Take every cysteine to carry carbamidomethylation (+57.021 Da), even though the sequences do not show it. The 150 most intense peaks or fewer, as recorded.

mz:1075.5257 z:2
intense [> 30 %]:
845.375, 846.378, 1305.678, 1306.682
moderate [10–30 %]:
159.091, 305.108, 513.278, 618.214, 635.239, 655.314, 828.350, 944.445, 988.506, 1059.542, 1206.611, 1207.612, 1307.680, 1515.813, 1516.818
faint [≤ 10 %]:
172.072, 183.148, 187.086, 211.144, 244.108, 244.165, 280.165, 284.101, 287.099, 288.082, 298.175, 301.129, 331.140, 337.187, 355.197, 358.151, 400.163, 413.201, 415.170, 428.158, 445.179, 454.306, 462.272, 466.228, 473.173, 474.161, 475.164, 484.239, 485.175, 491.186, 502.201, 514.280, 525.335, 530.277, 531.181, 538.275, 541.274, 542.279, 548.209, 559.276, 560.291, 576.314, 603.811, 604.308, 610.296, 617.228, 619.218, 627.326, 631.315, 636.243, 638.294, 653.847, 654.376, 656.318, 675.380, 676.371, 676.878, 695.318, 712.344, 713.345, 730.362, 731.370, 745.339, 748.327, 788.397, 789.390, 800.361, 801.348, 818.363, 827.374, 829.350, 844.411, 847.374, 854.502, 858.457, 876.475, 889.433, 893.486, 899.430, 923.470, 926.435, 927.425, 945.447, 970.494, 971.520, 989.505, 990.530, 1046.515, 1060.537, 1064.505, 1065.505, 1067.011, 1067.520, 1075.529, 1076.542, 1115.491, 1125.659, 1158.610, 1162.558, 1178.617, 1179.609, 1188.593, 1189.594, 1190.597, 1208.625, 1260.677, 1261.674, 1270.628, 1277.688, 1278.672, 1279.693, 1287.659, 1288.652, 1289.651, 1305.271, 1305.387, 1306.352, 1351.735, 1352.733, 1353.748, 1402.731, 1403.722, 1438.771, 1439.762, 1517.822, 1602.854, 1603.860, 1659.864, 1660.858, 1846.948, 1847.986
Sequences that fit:
1. KIGYNPDTVAFVPISGWNGD	firm, 99%
Modifications: none
Calculated mass: 2149.0480 Da
Measured neutral mass: 2149.037 Da
Order not shown by the fragments: K1-Y4, P6-D7, N18-D20
Peak assignments: 845.375 [y8]; 1305.678 [b12]; 1306.682 [b12 M+1]; 846.378 [y8 M+1]; 1206.611 [b11]; 635.239 [y6]; 828.350 [y8-NH3]; 988.506 [b9]; 159.091 [imm. W]; 1059.542 [b10]; 1515.813 [b14]; 1307.680 [b12 M+2]; 1207.612 [b11 M+1]; 305.108 [y3]; 655.314 [int. PISGWN]; 618.214 [y6-NH3]; 944.445 [y9]; 1516.818 [b14 M+1]; 541.274 [int. PISGW]; 989.505 [b9 M+1]; 1277.688 [a12]; 1075.529 [precursor²⁺]; 1288.652 [b12-NH3]; 1060.537 [b10 M+1]; 445.179 [int. SGWN]; 829.350 [y8-NH3 M+1]; 183.148 [int. PI-CO]; 298.175 [int. PIS]; 1287.659 [b12-H2O]; 576.314 [b5]; 945.447 [y9 M+1]; 355.197 [int. PISG]; 331.140 [int. SGW]; 656.318 [int. PISGWN M+1]; 244.108 [int. GW]; 1659.864 [b16]; 1660.858 [b16 M+1]; 847.374 [y8 M+2]; 474.161 [y4-NH3]; 788.397 [b7]; 531.181 [y5-NH3]; 1517.822 [b14 M+2]; 211.144 [int. PI]; 636.243 [y6 M+1]; 301.129 [int. WN]; 619.218 [y6-NH3 M+1]; 288.082 [y3-NH3]; 889.433 [b8]; 1603.860 [b15 M+1]; 491.186 [y4]; 548.209 [y5]; 1602.854 [b15]; 617.228 [y6-H2O]; 748.327 [y7]; 1178.617 [a11]; 172.072 [int. NG]; 1208.625 [b11 M+2]; 287.099 [y3-H2O]; 1402.731 [b13]; 927.425 [y9-NH3]; 1067.520 [precursor-NH3²⁺ M+1]; 1188.593 [b11-H2O]; 970.494 [b9-H2O]; 358.151 [int. GWN]; 1289.651 [b12-NH3 M+1]; 1189.594 [b11-H2O M+1]; 473.173 [y4-H2O]; 415.170 [int. GWNG]; 923.470 [b17²⁺]; 530.277 [b10²⁺]; 604.308 [b11²⁺ M+1]; 462.272 [b4]; 484.239 [int. PDTVA]; 413.201 [int. PDTV]; 926.435 [y9-H2O]; 1067.011 [precursor-NH3²⁺]; 280.165 [int. PIS-H2O]; 542.279 [int. PISGW M+1]; 1162.558 [y11]; 1403.722 [b13 M+1]; 1190.597 [b11-H2O M+2]; 603.811 [b11²⁺]; 475.164 [y4-NH3 M+1]

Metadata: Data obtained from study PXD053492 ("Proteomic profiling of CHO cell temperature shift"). The material is from Cricetulus griseus. Recorded for this sample: strain: CHO-K1 (monoclonal antibody producing); material: cells; medium: SFM-II; treatment: temperature shift to 31 °C. Enzyme: trypsin. How were the spectra acquired? On Orbitrap Eclipse, using HCD.